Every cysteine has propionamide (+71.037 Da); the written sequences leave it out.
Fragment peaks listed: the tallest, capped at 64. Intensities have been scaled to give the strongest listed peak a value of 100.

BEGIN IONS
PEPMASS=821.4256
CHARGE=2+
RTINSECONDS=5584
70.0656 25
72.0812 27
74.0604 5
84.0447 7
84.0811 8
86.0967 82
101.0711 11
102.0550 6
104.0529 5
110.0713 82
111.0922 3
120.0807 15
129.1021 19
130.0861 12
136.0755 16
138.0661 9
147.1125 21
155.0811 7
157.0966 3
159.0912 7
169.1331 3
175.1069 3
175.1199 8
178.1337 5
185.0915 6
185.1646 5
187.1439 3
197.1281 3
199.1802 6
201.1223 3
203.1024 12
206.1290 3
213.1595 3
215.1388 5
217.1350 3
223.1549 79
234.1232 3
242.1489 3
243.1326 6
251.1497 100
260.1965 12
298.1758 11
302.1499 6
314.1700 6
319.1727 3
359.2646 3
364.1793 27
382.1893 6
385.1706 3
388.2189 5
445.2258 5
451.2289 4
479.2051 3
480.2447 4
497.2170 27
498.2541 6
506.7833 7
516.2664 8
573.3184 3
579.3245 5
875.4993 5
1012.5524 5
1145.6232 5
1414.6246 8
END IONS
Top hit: HLMDPQVLEFLGSR
Match probability: 0.90
PTMs: none; Chemical formula: C73H116N20O21S; Mass error: +1.3 ppm; Matched intensity: 67%; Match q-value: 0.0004; Protein: Retrotransposon-like protein 1 (RTL1, A6NKG5); Protein positions: 1282-1295; Species: Homo sapiens; Precursor neutral mass: 1640.837 Da; Order taken from the database: H1-L2, P5-E9, F10-L11, G12-S13
Identified fragments:
175.1199	y1
319.1727	y3
579.3245	y5
1145.6232	y10
573.3184	y10 2+
251.1497	b2
382.1893	b3
497.2170	b4
364.1793	b3-H2O
479.2051	b4-H2O
223.1549	a2
185.1646	int VL-CO
213.1595	int VL
215.1388	int LE-CO
243.1326	int LE
70.0656	immonium P
72.0812	immonium V
84.0447	immonium E-H2O
86.0967	immonium L/I
101.0711	immonium Q
102.0550	immonium E
104.0529	immonium M
110.0713	immonium H
120.0807	immonium F
Probable second peptide in the scan: TTIEAIHGLMSQVIK, charge 2, m/z 820.96; its peaks: y1 147.1125, b2 203.1024, y2 260.1965, y3 359.2646, b4 445.2258, b5 516.2664, y8 875.4993, y9 1012.5524

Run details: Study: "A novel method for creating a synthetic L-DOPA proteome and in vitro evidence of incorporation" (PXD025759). The sample originates from Homo sapiens. Protease: trypsin. Source instrument: Q Exactive.